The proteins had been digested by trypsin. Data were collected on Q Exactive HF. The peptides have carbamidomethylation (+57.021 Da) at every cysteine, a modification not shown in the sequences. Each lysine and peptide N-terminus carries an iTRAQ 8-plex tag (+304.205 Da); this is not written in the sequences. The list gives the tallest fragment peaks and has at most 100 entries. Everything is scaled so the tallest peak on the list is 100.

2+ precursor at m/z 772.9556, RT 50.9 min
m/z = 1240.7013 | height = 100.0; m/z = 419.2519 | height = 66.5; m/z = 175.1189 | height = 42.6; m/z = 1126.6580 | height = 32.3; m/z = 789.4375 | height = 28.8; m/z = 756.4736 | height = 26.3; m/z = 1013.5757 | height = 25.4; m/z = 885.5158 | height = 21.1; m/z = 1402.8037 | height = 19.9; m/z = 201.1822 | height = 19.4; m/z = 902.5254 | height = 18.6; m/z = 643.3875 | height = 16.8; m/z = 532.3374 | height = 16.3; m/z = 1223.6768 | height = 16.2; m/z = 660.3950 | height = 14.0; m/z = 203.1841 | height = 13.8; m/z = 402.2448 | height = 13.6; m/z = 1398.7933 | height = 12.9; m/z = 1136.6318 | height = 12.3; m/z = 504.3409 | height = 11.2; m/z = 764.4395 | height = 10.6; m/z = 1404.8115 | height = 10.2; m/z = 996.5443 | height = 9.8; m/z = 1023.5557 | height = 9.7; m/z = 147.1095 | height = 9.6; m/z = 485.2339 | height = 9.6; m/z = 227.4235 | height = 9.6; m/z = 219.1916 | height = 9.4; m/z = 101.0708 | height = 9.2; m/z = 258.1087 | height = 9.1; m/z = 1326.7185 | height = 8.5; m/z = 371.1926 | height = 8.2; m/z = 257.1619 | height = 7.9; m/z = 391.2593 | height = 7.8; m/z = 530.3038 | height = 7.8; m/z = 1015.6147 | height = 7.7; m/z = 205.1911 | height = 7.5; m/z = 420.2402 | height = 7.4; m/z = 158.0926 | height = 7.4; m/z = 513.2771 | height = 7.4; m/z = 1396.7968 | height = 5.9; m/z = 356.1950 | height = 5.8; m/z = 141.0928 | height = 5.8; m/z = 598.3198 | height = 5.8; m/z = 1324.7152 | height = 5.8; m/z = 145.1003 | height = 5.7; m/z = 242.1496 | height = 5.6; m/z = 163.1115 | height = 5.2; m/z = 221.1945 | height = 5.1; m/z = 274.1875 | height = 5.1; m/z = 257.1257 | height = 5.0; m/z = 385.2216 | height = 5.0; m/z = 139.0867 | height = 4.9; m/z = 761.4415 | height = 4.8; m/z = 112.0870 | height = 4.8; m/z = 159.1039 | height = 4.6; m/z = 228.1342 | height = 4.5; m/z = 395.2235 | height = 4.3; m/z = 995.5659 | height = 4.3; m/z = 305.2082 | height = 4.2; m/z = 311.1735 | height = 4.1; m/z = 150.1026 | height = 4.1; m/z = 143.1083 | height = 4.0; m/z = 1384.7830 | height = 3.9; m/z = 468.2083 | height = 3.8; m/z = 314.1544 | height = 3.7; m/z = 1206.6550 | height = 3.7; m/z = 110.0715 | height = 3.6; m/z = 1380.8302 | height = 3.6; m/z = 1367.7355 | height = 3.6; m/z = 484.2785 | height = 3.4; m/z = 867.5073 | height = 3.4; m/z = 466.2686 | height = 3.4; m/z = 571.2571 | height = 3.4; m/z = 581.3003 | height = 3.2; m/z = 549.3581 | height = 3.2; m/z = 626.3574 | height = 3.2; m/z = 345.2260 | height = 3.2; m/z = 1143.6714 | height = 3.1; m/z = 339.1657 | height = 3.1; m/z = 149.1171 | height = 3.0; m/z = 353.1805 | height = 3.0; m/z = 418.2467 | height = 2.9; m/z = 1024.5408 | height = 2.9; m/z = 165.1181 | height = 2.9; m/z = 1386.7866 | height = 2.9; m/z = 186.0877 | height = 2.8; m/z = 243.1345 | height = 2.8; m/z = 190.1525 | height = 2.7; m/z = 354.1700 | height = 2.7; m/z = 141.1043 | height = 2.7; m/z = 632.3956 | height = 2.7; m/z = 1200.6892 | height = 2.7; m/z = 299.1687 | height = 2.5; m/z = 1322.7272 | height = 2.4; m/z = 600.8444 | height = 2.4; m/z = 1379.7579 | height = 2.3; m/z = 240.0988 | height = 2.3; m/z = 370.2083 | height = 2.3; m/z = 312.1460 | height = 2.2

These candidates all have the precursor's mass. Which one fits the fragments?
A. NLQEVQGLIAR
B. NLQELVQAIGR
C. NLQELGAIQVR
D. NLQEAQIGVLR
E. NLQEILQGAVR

Result: E, NLQEILQGAVR. The counts of b and y ions that match are 9 for A, 13 for B, 14 for C, 9 for D and 18 for E.

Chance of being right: 0.99
Fragment assignments:
m/z 101.0708: Q immonium
m/z 112.0870: R-NH3 immonium
m/z 158.0926: y1-NH3
m/z 175.1189: y1
m/z 186.0877: internal QG
m/z 228.1342: internal GAV
m/z 240.0988: internal QE-H2O
m/z 242.1496: internal LQ
m/z 243.1345: internal EI
m/z 257.1257: internal QGA
m/z 257.1619: y2-NH3
m/z 258.1087: internal QE
m/z 274.1875: y2
m/z 299.1687: internal LQG
m/z 345.2260: y3
m/z 353.1805: internal LQE-H2O
m/z 356.1950: internal QGAV
m/z 370.2083: internal LQGA
m/z 371.1926: internal LQE
m/z 385.2216: y4-NH3
m/z 391.2593: a1
m/z 402.2448: y4
m/z 419.2519: b1
m/z 484.2785: internal LQEI
m/z 504.3409: a2
m/z 513.2771: y5-NH3
m/z 530.3038: y5
m/z 532.3374: b2
m/z 626.3574: y6-NH3
m/z 632.3956: a3
m/z 643.3875: y6
m/z 660.3950: b3
m/z 756.4736: y7
m/z 761.4415: a4
m/z 764.4395: p-NH3++
m/z 789.4375: b4
m/z 867.5073: y8-H2O
m/z 885.5158: y8
m/z 902.5254: b5
m/z 995.5659: y9-H2O
m/z 996.5443: y9-NH3
m/z 1013.5757: y9
m/z 1015.6147: b6
m/z 1126.6580: y10
m/z 1143.6714: b7
m/z 1200.6892: b8